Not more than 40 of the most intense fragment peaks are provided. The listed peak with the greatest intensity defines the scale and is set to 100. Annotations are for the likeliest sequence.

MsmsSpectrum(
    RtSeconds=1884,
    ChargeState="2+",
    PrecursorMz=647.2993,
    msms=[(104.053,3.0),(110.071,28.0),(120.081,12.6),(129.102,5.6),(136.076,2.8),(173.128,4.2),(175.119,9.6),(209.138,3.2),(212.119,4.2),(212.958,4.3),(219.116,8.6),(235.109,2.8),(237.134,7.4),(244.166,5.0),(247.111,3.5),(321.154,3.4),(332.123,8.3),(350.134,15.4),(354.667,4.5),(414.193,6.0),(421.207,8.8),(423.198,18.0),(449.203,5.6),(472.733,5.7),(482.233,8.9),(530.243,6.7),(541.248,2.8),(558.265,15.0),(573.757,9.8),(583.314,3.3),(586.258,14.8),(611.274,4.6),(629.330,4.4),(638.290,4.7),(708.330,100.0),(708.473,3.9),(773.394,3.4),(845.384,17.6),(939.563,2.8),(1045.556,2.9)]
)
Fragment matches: 175.119 y1 +R, 482.233 y4 +YGS, 611.274 y5 +E, 708.330 y6 +P, 354.667 y6²⁺, 845.384 y7 +H, 423.198 y7²⁺, 472.733 y8²⁺ +V, 530.243 y9²⁺ +D, 573.757 y10²⁺ +S, 235.109 b2 +FS, 350.134 b3 +D, 449.203 b4 +V, 586.258 b5 +H, 414.193 y7-H2O²⁺, 332.123 b3-H2O, 421.207 a4, 558.265 a5, 638.290 precursor-H2O²⁺, 209.138 internal VH-CO, 237.134 internal VH, 110.071 immonium H, 120.081 immonium F, 136.076 immonium Y
First choice: FSDVHPEYGSR - 99%
Source protein: Catalase (CAT, P00432) | Location: 482-492 | Species: Bos taurus | Observed mass: 1292.584 Da | Order taken from the database: Y8-S10

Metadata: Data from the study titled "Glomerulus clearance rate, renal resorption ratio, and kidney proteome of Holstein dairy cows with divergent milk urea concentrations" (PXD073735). The sample analysed here came from Bos taurus. The digestion used trypsin. Instrument used: Q Exactive HF.